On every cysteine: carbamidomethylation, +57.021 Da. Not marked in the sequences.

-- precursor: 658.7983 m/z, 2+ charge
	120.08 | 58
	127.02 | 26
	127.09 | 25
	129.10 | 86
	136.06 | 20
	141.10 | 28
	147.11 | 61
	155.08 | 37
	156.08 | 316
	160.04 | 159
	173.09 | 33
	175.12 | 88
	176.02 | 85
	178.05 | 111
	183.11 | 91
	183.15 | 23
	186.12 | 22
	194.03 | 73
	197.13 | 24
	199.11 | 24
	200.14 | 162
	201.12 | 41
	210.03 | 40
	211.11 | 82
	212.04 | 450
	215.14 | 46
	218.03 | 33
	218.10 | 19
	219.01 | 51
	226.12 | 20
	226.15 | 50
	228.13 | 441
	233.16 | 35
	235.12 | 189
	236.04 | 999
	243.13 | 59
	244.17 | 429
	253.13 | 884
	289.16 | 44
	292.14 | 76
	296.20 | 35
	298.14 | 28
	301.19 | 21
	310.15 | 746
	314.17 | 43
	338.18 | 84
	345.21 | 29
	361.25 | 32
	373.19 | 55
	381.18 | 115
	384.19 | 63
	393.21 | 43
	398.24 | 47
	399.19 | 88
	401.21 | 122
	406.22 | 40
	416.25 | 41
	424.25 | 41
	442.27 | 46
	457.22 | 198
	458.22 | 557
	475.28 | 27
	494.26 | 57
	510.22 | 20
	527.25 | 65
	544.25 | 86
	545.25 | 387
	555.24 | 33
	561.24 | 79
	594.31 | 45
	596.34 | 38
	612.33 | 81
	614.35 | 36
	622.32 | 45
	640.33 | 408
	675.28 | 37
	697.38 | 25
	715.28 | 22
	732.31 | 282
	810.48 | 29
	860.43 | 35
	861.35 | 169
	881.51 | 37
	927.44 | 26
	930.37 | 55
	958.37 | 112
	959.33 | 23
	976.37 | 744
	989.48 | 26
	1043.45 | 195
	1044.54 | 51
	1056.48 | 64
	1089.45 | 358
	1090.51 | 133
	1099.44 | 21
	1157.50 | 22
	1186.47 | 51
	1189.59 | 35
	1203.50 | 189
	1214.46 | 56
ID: INIS[Formyl]EGNCPER - highly likely
Mods: formylation on S4
Chemical formula: C52H85N17O21S
Calculated monoisotopic mass: 1315.5827 Da
Matched intensity: 25%
Cleavages seen: 9 of 10
Fragment annotation: y1 = 175.12 | a2 = 200.14 | b2-NH3 = 211.11 | b2 = 228.13 | y3-NH3 = 384.19 | y3 = 401.21 | y4 = 561.24 | y5 = 675.28 | y6-NH3 = 715.28 | y6 = 732.31 | y7 = 861.35 | y8-H2O = 958.37 | y8 = 976.37 | y9 = 1089.45 | y10-NH3 = 1186.47 | y10 = 1203.50

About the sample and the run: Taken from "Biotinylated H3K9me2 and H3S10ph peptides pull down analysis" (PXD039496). Sample organism: Mus musculus. Sample details: strain: EGFP-SSC cell line; material: spermatogonial stem cell lysate; treatment: H3K9me2 peptide bait; time: 48 h differentiation co-culture; extract: biotin-streptavidin peptide pull-down, on-bead digest. The protein sample was treated with trypsin for digestion. MS instrument: Orbitrap Fusion Lumos. Fragments with a clear isotope pattern were recalculated as singly charged ions.